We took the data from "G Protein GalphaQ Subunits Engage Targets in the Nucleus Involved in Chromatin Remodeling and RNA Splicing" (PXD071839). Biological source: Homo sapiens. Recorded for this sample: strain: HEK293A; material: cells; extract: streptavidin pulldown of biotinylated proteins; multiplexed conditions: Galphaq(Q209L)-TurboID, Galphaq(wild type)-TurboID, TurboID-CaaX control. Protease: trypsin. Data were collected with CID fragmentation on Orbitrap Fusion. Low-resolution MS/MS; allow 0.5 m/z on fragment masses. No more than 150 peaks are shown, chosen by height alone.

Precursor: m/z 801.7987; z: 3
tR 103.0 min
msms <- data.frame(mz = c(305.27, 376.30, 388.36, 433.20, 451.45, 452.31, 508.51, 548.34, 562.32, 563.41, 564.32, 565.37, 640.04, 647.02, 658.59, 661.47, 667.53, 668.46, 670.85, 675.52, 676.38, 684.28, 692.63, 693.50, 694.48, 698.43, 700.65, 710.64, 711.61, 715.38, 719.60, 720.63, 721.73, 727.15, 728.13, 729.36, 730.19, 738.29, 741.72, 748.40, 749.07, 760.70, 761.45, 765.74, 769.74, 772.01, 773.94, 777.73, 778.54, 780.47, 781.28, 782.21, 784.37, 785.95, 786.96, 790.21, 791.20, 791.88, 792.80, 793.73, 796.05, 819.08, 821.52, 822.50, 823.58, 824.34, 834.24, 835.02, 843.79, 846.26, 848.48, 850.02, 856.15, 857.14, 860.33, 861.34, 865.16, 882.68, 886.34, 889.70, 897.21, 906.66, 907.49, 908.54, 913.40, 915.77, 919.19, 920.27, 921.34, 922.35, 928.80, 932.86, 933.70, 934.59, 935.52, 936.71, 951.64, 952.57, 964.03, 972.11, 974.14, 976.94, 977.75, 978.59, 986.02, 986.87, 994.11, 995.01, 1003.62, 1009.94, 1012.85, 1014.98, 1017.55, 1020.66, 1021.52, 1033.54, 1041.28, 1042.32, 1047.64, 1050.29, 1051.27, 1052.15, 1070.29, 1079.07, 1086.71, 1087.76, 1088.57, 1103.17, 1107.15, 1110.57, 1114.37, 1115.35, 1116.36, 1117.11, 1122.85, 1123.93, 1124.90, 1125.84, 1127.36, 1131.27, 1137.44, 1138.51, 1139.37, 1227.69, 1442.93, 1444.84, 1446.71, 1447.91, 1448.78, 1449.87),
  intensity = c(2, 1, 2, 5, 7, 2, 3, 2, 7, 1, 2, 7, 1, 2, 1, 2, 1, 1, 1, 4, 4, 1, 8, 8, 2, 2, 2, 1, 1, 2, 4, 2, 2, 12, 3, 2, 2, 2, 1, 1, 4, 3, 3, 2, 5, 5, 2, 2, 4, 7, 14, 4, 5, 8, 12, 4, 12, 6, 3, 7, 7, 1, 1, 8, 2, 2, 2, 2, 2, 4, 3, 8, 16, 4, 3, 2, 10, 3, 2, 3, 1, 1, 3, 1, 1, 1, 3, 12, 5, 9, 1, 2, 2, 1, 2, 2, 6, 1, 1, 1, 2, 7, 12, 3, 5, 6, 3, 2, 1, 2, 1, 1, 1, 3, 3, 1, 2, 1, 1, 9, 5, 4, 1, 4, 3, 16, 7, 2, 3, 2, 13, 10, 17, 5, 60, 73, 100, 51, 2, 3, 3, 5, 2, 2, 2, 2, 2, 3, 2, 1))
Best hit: [TMTpro]-QEIMTLK[TMTpro]EEQNK[TMTpro] [firm, 99%]
Mods: a TMTpro tag on the N-terminus, a TMTpro tag on K7 and a TMTpro tag on K12
Formula: C86[13C]21H182N20[15N]6O32S
Precursor mass error: +3.4 ppm
Bond coverage: 8 of 11
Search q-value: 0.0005
Protein's organism: Homo sapiens
Annotated peaks: 451.45 y1+; 565.37 y2+; 822.50 y4+; 951.64 y5+; 692.63 y6++; 749.07 y7++; 865.16 y9++; 562.32 b2+; 907.49 b5+; 1020.66 b6+; 727.15 b7++; 920.27 b10++; 856.15 b9++ or y9-H2O++; 452.31 y1+ isotope; 563.41 b2+ isotope; 823.58 y4+ isotope; 908.54 b5+ isotope; 952.57 y5+ isotope